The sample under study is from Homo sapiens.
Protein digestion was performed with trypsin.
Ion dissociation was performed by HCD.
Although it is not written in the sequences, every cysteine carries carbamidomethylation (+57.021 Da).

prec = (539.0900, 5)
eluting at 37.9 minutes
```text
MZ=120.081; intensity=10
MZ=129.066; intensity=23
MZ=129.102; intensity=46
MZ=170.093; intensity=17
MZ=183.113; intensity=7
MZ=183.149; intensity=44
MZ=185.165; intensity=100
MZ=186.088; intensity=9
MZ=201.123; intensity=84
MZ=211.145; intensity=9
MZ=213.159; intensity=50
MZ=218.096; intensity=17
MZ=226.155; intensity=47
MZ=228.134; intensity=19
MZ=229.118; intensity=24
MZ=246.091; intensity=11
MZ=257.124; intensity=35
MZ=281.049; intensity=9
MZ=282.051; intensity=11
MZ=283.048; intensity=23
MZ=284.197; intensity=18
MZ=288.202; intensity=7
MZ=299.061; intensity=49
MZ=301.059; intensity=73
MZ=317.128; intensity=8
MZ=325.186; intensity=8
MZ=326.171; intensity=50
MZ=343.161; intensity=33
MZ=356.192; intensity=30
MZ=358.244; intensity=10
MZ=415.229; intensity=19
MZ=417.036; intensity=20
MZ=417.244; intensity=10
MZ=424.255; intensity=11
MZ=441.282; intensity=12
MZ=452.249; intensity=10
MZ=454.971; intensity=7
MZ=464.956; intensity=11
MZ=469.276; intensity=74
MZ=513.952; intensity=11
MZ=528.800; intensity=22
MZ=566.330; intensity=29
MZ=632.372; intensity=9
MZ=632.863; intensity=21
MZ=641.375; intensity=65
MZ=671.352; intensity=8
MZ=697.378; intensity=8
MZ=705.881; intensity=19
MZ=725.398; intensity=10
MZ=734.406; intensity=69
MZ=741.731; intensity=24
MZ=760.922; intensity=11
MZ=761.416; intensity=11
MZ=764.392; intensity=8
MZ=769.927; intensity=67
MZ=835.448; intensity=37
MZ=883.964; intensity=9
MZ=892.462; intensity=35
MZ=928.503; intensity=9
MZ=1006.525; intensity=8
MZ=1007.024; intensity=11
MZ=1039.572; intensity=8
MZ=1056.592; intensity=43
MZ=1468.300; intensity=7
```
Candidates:
#1 VIAGQPLDINMAGEPKPYRPKPGNK with an M+1 precursor: unlikely, 35%
#2 VIAGQPLDIN(+0.98)MAGEPKPYRPKPGNK: unlikely, 30%
#3 VIAGQ(+0.98)PLDINMAGEPKPYRPKPGNK: unlikely, 25%
Protein's organism: Homo sapiens
Assigned peaks for the leading candidate:
  415.229 y4
  1056.592 y9
  528.800 y9^2
  641.375 y11^2
  734.406 y13^2
  769.927 y14^2
  835.448 y15^2
  892.462 y16^2
  1006.525 y18^2
  671.352 y18^3
  213.159 b2
  284.197 b3
  469.276 b5
  566.330 b6
  129.102 y1-H2O
  1039.572 y9-NH3
  632.863 y11-NH3^2
  697.378 y12-NH3^2
  725.398 y13-H2O^2
  760.922 y14-H2O^2
  761.416 y14-NH3^2
  452.249 b5-NH3
  185.165 a2
  441.282 a5
  129.066 int. AG
  183.149 int. PL-CO
  186.088 int. GQ
  201.123 int. LD-CO
  211.145 int. PL
  218.096 int. NM-CO
  226.155 int. PK
  228.134 int. IN
  229.118 int. LD
  246.091 int. NM
  257.124 int. AGQ
  317.128 int. NMA
  326.171 int. PLD
  343.161 int. DIN
  1007.024 y18^2 isotope